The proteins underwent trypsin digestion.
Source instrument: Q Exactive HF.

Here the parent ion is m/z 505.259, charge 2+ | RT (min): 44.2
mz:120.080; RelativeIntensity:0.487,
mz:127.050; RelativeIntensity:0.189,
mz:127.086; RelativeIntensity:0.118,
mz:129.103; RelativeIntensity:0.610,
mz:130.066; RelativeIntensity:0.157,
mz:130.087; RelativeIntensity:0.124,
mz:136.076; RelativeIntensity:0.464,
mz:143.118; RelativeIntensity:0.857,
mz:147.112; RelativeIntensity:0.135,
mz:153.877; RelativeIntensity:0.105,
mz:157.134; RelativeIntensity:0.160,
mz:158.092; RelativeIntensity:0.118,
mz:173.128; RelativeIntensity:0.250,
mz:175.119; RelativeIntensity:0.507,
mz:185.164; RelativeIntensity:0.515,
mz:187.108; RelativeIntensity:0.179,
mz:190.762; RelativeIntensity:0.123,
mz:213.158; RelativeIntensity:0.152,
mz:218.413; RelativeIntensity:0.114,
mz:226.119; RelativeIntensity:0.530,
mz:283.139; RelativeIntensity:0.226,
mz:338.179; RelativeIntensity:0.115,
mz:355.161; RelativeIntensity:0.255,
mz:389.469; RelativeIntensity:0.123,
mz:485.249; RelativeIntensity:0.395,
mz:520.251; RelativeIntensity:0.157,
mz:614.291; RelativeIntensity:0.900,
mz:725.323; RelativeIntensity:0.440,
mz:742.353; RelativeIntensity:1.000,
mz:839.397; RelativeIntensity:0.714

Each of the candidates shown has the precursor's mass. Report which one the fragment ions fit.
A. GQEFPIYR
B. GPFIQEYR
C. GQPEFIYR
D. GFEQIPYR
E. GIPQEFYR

GIPQEFYR, candidate E. Totals of matched b and y ions: 2 for A, 2 for B, 3 for C, 2 for D and 6 for E.

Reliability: 99%
Fragment annotation:
| m/z | ion |
|---|---|
| 175.119 | y1+ |
| 338.179 | y2+ |
| 485.249 | y3+ |
| 614.291 | y4+ |
| 742.353 | y5+ |
| 839.397 | y6+ |
| 158.092 | y1-NH3+ |
| 725.323 | y5-NH3+ |
| 143.118 | a2+ |
| 226.119 | int. PQ |
| 355.161 | int. PQE |
| 120.080 | F immonium |
| 136.076 | Y immonium |